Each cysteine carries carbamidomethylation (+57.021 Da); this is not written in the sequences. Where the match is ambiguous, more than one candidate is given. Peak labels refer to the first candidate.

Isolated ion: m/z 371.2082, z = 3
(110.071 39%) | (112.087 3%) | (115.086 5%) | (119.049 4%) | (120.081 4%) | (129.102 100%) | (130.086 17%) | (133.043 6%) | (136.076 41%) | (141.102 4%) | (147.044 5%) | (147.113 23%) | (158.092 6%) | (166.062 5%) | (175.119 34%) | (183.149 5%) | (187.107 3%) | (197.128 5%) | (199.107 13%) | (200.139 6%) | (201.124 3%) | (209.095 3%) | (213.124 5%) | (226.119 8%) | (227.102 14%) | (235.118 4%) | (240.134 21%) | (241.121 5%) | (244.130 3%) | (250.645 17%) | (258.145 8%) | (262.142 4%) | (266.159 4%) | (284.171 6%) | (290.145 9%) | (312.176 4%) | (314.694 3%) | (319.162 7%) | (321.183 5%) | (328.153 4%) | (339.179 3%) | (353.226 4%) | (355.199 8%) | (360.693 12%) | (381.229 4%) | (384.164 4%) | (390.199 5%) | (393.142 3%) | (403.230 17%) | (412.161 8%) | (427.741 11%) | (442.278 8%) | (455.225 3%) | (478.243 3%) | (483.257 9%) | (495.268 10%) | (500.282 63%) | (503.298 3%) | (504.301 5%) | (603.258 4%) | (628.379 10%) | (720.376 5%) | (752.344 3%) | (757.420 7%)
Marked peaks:
175.12 y1
290.15 y2
403.23 y3
500.28 y4
250.65 y4 2+
628.38 y5
314.69 y5 2+
757.42 y6
427.74 y7 2+
258.15 b2
355.20 b3
158.09 y1-NH3
483.26 y4-NH3
240.13 b2-H2O
241.12 b2-NH3
112.09 imm. R-NH3
Ranked matches:
- KEPEKPIDR	99%
Modifications: none | Calculated monoisotopic mass: 1110.6033 Da | Error: -0.5 ppm | Intensity explained: 34% | Neutral mass: 1110.603 Da

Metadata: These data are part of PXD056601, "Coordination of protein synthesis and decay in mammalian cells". Sample origin: Mus musculus. The protease used was trypsin. Spectra were recorded on Orbitrap Exploris 480 using HCD fragmentation.